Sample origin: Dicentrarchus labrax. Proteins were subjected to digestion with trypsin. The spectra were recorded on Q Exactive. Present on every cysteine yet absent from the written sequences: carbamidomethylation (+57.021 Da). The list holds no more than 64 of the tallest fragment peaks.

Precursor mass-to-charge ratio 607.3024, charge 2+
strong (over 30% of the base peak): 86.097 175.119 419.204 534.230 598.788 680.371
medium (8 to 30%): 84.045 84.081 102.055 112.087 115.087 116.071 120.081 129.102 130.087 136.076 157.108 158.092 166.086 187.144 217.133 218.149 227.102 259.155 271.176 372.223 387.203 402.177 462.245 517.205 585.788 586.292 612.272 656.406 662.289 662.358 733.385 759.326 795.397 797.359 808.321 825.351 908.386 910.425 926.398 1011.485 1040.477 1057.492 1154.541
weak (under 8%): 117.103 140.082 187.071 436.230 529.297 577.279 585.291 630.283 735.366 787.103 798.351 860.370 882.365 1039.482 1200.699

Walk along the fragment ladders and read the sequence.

Precursor: m/z 607.3024; charge: 2+; neutral mass: 1212.590 Da.

y ladder, starting at 19.018 for water plus a proton, read from the C-terminus:
y1 175.119: +156.101 = R
y(n) 680.371: +505.252 = an unassigned stretch
y(n) 795.397: +115.026 = D
y(n) 910.425: +115.028 = D
y(n) 1057.492: +147.067 = F
Final y -> MH+: 156.11 = R

b series (read from the N-terminus; start 1.007, a proton):
b(n) 419.204: +418.197 = an unassigned stretch
b(n) 534.230: +115.026 = D
b(n) 662.289: +128.059 = Q
b(n) 825.351: +163.062 = Y
b(n) 926.398: +101.047 = T
b(n) 1039.482: +113.084 = L/I
End of the b ladder to MH+ - H2O: 156.10 = R

The peptide RFDDQYTLR is the match, with a theoretical mass of 1212.589 Da. Caveat: nothing in these steps tells L from I.

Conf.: very strong
What each peak is:
ion	m/z
immonium Q-NH3	84.045
immonium L/I	86.097
immonium R-NH3	112.087
immonium F	120.081
immonium Y	136.076
y1-H2O	157.108
y1-NH3	158.092
y1	175.119
y2-NH3	271.176
y3-NH3	372.223
b3-NH3	402.177
b3	419.204
b4-NH3	517.205
b4	534.230
precursor-NH3^2	598.788
b5	662.289
y5-H2O	662.358
y5	680.371
y6	795.397
a6	797.359
b6-NH3	808.321
b6	825.351
b7-H2O	908.386
y7	910.425
b7	926.398
a8	1011.485
b8	1039.482
y8	1057.492